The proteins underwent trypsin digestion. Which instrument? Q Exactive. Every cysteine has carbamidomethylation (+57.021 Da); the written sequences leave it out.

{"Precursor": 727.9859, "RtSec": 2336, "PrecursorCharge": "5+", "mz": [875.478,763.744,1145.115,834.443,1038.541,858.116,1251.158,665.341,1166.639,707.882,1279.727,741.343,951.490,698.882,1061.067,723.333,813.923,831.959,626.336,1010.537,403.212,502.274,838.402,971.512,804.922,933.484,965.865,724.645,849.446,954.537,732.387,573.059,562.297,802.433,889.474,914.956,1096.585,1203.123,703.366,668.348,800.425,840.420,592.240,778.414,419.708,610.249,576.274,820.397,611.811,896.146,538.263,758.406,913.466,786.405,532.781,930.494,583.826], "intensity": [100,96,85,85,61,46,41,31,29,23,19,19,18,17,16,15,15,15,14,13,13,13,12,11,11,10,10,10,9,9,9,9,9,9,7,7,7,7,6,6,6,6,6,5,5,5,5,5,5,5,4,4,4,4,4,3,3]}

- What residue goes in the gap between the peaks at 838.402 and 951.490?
  The difference is 113.088, which corresponds to leucine or isoleucine (L/I), residue mass 113.084.

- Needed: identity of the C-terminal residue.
  That is arginine (R).

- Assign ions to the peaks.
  {"y4": 403.21, "y5": 502.27, "y6": 665.34, "y7": 778.41, "y8": 875.48, "y9": 1038.54, "y10": 1166.64, "y10++": 583.83, "y11": 1279.73, "y14++": 831.96, "y15++": 889.47, "y17++": 1010.54, "y18++": 1061.07, "y19++": 1096.59, "y20++": 1145.12, "y20+++": 763.74, "y22++": 1251.16, "y22+++": 834.44, "y23+++": 858.12, "y26+++": 965.87, "b6": 741.34, "b7": 838.40, "b8": 951.49, "b21+++": 786.41, "b5-H2O": 576.27, "b6-H2O": 723.33, "b7-H2O": 820.40, "b8-H2O": 933.48}

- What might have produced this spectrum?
  YSEITFPILAPDPATNKDVHFLKYPIYVGGNR
Chance of being right: 0.99

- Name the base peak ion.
  The annotation at m/z 875.478 is y8, which stands for the last 8 residues (PIYVGGNR), charge 1+.

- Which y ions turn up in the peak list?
  y4, y5, y6, y7, y8, y9, y10, y11, y14, y15, y17, y18, y19, y20, y22, y23 and y26.

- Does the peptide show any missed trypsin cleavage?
  2; cleavage was missed after K17 and K23.